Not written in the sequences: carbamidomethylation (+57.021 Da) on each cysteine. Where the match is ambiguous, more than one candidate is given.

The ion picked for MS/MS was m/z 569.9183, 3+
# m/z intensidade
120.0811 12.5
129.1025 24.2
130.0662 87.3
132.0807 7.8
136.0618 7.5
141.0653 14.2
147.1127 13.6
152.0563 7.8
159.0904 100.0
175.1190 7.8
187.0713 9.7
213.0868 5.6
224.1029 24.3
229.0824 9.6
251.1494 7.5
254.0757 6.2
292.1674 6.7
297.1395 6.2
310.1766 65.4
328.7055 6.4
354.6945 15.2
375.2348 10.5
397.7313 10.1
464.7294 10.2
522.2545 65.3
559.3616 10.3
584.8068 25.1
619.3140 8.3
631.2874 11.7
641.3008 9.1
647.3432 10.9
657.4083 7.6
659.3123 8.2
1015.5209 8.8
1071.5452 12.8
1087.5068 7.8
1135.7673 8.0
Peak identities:
imm. W: 159.0904
y2: 310.1766
y4: 522.2545
y10 2+: 584.8068
y1-H2O: 129.1025
y1: 147.1127
y9: 1071.5452
b2: 187.0713
y5-H2O: 641.3008
y11-H3PO4 2+: 619.3140
y5: 659.3123
internal LH: 251.1494
y2-H2O: 292.1674
internal PD: 213.0868
Top candidate: ADWS(ph)PGLELHPDYK [0.99]
Calculated monoisotopic mass: 1706.7342 Da | Intensity explained: 54% | Backbone bonds with an ion: 7 of 13 | Protein match: Deoxynucleoside triphosphate triphosphohydrolase SAMHD1 (SAMHD1, Q9Y3Z3) | Order not fixed by the main ion series: A1-D2, W3-S4, G6-L9, P11-D12

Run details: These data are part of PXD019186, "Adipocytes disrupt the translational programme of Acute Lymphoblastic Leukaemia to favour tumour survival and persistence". The biological source of the sample is Homo sapiens. Peptides were produced with trypsin as the protease. Source instrument: Q Exactive.